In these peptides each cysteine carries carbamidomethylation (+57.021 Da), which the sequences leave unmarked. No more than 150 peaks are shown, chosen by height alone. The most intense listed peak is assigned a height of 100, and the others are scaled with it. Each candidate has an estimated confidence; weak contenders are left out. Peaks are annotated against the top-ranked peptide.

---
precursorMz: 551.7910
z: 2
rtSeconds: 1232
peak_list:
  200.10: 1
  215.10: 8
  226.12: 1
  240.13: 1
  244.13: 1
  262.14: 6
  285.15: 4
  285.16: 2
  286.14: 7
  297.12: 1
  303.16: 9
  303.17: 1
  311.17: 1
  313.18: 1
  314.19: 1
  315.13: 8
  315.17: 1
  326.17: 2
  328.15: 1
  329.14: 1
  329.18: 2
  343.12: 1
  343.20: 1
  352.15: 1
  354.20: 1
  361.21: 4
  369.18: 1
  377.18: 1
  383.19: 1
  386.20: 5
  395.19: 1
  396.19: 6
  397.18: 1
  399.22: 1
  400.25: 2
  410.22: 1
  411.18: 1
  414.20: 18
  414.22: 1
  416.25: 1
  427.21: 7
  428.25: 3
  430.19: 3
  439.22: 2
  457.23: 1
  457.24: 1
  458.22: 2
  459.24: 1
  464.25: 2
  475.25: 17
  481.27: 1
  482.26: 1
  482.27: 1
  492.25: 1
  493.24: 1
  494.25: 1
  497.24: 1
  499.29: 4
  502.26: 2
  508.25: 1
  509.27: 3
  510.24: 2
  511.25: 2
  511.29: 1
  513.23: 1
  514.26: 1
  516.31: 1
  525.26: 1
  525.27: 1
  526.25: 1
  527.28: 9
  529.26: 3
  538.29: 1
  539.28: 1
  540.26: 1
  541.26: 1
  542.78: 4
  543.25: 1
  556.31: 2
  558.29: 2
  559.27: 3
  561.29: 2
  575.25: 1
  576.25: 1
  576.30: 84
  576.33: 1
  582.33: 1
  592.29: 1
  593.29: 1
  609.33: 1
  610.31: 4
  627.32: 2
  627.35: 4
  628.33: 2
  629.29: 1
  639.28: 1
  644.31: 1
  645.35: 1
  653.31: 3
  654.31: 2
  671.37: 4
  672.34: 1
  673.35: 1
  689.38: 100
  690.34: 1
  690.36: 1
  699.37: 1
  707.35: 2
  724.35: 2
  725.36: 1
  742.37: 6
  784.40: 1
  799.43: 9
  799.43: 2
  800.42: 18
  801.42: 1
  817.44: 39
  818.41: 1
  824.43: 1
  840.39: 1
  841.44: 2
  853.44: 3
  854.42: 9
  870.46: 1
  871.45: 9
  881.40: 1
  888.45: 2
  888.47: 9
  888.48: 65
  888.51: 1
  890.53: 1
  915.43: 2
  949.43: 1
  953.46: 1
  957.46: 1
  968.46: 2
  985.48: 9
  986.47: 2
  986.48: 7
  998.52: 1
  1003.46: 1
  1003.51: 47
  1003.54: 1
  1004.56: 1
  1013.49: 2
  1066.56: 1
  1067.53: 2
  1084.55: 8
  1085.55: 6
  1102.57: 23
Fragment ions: 262.14 = y2 +DK | 361.21 = y3 +V | 475.25 = y4 +N | 576.30 = y5 +T | 689.38 = y6 +I | 817.44 = y7 +Q | 888.48 = y8 +A | 1003.51 = y9 +D | 502.26 = y9(2+) | 215.10 = b2 +VD | 286.14 = b3 +A | 414.20 = b4 +Q | 527.28 = b5 +I | 742.37 = b7 +TN | 841.44 = b8 +V | 244.13 = y2-18 | 343.20 = y3-18 | 457.24 = y4-18 | 458.22 = y4-17 | 558.29 = y5-18 | 559.27 = y5-17 | 671.37 = y6-18 | 799.43 = y7-18 | 800.42 = y7-17 | 870.46 = y8-18 | 871.45 = y8-17 | 985.48 = y9-18 | 986.47 = y9-17 | 493.24 = y9-18(2+) | 396.19 = b4-18 | 397.18 = b4-17 | 509.27 = b5-18 | 610.31 = b6-18 | 724.35 = b7-18 | 824.43 = b8-17 | 386.20 = a4 | 499.29 = a5 | 542.78 = precursor-18(2+) | 1102.57 = precursor | 200.10 = internal-AQ | 313.18 = internal-AQI | 315.13 = internal-DAQ | 315.17 = internal-TNV | 329.14 = internal-NVD | 428.25 = internal-ITNV | 430.19 = internal-TNVD | 725.36 = b7-18 M+1 | 801.42 = y7-17 M+1 | 986.48 = y9-18 M+1
Call: VDAQITNVDK [near certain]
Molecular formula: C46H79N13O18; Cleavages seen: 8 of 9; Neutral mass: 1101.567 Da; Residues whose order the peaks leave open: D9-K10

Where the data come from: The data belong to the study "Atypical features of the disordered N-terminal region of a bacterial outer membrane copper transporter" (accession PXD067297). Organism(s): Caulobacter vibrioides NA1000. Sample details: strain: NA1000; medium: PYE. Proteolytic enzyme: trypsin. MS/MS acquired on timsTOF Pro.